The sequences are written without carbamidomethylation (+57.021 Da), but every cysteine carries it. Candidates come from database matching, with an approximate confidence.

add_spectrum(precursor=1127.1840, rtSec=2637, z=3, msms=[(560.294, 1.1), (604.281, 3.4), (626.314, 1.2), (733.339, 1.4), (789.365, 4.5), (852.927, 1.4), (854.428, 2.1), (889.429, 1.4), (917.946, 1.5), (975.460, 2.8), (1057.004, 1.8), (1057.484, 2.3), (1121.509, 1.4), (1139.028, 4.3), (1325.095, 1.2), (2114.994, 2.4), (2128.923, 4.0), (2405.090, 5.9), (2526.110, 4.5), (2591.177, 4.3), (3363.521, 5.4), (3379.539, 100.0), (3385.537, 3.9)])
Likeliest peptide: LRPDPSSTPPAMPVDAAMDYYESVGQNWER [0.60]
Peak annotations: 560.294 b11^2+, 604.281 y4, 789.365 y6, 854.428 b8, 917.946 b18^2+, 975.460 y8, 1057.004 b20^2+, 1121.509 parent-17^3+, 2405.090 b22, 2526.110 y22, 2591.177 b24, 3379.539 parent

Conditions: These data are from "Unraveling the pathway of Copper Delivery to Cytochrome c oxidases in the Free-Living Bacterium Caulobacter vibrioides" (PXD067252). Derived from Caulobacter vibrioides NA1000. The sample: strain: NA1000; material: whole cells. Protease used: trypsin. Note that the instrument was timsTOF Pro.